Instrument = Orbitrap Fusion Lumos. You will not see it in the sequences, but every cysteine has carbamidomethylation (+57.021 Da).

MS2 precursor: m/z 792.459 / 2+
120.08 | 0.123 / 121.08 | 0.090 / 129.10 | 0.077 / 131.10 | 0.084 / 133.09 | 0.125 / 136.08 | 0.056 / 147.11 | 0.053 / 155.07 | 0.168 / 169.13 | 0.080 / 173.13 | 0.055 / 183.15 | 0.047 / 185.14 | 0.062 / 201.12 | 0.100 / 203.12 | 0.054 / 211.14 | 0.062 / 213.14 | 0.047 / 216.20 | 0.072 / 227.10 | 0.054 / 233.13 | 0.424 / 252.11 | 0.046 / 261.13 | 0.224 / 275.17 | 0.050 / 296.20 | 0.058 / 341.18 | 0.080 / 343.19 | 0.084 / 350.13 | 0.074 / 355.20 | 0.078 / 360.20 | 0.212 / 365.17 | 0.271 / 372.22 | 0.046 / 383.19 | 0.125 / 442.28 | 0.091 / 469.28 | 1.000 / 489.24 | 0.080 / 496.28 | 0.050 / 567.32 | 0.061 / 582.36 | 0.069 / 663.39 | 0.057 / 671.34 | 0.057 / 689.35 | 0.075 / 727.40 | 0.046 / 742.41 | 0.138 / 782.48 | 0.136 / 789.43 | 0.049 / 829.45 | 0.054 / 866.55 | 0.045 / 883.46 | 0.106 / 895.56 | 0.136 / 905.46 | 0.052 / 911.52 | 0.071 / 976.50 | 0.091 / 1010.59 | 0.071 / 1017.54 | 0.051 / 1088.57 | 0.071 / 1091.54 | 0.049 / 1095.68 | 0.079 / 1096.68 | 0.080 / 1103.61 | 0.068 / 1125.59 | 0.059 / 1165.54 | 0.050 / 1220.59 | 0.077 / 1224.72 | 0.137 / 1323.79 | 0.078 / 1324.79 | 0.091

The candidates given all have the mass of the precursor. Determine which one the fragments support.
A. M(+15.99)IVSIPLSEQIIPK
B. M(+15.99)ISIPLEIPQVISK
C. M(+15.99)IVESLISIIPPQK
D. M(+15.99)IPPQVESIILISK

M(+15.99)IVESLISIIPPQK, option C.

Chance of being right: 99%
Matched peaks: 129.10 [y1-H2O], 147.11 [y1], 173.13 [internal SL-CO], 183.15 [internal IP-CO], 201.12 [internal SL], 211.14 [internal IP], 233.13 [a2], 261.13 [b2], 275.17 [y2], 296.20 [b3-CH4SO], 355.20 [y3-NH3], 360.20 [b3], 372.22 [y3], 469.28 [y4], 489.24 [b4], 582.36 [y5], 671.34 [b6-H2O], 689.35 [b6], 782.48 [y7], 895.56 [y8], 1095.68 [y10], 1096.68 [y10+i], 1224.72 [y11], 1323.79 [y12], 1324.79 [y12+i]